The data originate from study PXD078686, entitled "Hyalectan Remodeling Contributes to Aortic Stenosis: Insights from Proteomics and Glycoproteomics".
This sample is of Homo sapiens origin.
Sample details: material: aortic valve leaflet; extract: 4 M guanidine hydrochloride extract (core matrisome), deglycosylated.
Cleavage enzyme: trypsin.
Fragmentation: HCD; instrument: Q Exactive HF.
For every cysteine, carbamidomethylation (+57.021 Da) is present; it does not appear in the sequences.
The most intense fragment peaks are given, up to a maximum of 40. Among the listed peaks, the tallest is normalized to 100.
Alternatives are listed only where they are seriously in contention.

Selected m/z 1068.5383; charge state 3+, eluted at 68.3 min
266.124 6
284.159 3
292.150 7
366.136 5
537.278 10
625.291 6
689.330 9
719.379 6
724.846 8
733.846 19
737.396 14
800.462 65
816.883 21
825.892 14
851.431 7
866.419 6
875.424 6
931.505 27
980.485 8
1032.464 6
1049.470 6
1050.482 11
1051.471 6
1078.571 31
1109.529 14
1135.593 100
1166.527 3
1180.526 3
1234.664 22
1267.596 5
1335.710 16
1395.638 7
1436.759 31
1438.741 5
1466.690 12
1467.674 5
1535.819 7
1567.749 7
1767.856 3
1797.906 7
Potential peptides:
1) HQGTITVNEEGTQATTVTTVGFMPLSTQVR, high, 99%
PTMs: none
Precursor mass error: +0.1 ppm
From protein: Heparin cofactor 2 (SERPIND1, P05546)
Measured neutral mass: 3202.593 Da
Assignments:
- 1135.593: y10
- 800.462: y7
- 1436.759: y13
- 1078.571: y9
- 931.505: y8
- 1234.664: y11
- 733.846: b14++
- 1335.710: y12
- 825.892: b16-H2O++
- 737.396: b7
- 1109.529: b10
- 1466.690: b14
- 537.278: b5
- 689.330: b13-H2O++
- 980.485: b9
- 724.846: b14-H2O++
- 1535.819: y14
- 1395.638: b13
- 1567.749: b15
- 851.431: b8
- 625.291: b12-H2O++
- 875.424: b17-H2O++
- 266.124: b2
- 719.379: b7-H2O
- 1267.596: b12
- 1767.856: b17